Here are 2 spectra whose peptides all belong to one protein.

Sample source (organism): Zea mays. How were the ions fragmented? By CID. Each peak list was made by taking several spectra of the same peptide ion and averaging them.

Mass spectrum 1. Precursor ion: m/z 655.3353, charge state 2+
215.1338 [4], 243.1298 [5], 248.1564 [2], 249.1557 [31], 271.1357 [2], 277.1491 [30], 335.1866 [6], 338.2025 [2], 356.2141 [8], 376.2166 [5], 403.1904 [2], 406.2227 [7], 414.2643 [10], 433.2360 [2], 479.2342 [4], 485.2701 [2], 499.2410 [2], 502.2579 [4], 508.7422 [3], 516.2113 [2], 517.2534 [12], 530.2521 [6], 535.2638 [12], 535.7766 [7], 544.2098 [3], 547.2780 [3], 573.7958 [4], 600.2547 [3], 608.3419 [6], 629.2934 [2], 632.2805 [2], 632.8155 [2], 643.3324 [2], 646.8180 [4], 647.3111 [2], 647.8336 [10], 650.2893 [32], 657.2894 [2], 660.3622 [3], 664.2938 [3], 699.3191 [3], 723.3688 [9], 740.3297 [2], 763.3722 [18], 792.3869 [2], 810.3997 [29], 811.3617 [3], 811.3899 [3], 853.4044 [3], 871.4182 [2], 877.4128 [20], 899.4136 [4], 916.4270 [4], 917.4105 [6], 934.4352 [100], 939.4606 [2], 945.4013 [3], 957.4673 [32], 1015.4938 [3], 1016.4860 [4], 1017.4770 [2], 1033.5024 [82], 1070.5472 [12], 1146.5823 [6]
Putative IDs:
1) YLVGNIDEASTK (firm)
Assigned peaks:
y2 +TK: 248.1564
y3 +S: 335.1866
y4 +A: 406.2227
y5 +E: 535.2638
y6 +D: 650.2893
y7 +I: 763.3722
y8 +N: 877.4128
y9 +G: 934.4352
y10 +V: 1033.5024
y10²⁺: 517.2534
y11 +L: 1146.5823
y11²⁺: 573.7958
b2 +YL: 277.1491
b3 +V: 376.2166
b4 +G: 433.2360
b5 +N: 547.2780
b6 +I: 660.3622
y6-H2O: 632.2805
y9-H2O: 916.4270
y9-NH3: 917.4105
y10-H2O: 1015.4938
y10-NH3²⁺: 508.7422
b5-NH3: 530.2521
b6-NH3: 643.3324
a2: 249.1557
p-NH3²⁺: 646.8180
int. VGN: 271.1357
p-NH3²⁺ isotope: 647.3111

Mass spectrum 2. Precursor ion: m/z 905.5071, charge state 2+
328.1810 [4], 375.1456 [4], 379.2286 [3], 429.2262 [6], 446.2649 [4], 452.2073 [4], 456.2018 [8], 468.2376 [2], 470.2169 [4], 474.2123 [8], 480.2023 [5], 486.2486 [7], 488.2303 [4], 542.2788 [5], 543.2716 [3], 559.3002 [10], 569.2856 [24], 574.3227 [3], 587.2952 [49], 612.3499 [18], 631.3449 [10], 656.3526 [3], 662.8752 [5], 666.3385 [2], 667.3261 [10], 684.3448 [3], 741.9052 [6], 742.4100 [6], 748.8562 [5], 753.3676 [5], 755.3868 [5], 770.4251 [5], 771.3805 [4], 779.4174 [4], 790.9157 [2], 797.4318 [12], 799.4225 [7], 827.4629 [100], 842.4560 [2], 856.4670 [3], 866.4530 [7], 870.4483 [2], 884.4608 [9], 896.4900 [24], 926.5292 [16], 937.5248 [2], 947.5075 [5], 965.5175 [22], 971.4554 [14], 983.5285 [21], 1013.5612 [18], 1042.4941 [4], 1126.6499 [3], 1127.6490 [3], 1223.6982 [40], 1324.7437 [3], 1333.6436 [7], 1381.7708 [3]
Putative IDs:
1) VIDTGTPLSVPVGGATLGR (firm)
Assigned peaks:
y4: 446.2649
y6 +GA: 574.3227
y7 +G: 631.3449
y9 +PV: 827.4629
y10 +V: 926.5292
y11 +S: 1013.5612
y12 +L: 1126.6499
y13 +P: 1223.6982
y13²⁺: 612.3499
y14 +T: 1324.7437
y14²⁺: 662.8752
y15 +G: 1381.7708
y16²⁺ +T: 741.9052
y17²⁺ +D: 799.4225
b3 +VID: 328.1810
b4 +T: 429.2262
b5 +G: 486.2486
b6 +T: 587.2952
b7 +P: 684.3448
b8 +L: 797.4318
b9 +S: 884.4608
b10 +V: 983.5285
y17-NH3²⁺: 790.9157
b5-H2O: 468.2376
b6-H2O: 569.2856
b7-H2O: 666.3385
b8-H2O: 779.4174
b9-H2O: 866.4530
b10-H2O: 965.5175
a6: 559.3002
a7: 656.3526
a9: 856.4670
p-H2O²⁺: 896.4900
int. DTGT: 375.1456
y16²⁺ isotope: 742.4100
y12 isotope: 1127.6490

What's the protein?
ATP synthase subunit beta, chloroplastic (atpB, P00827).

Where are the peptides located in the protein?
VIDTGTPLSVPVGGATLGR (91-109), YLVGNIDEASTK (475-486).

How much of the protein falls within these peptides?
Out of 498 residues, 31; that is 6%.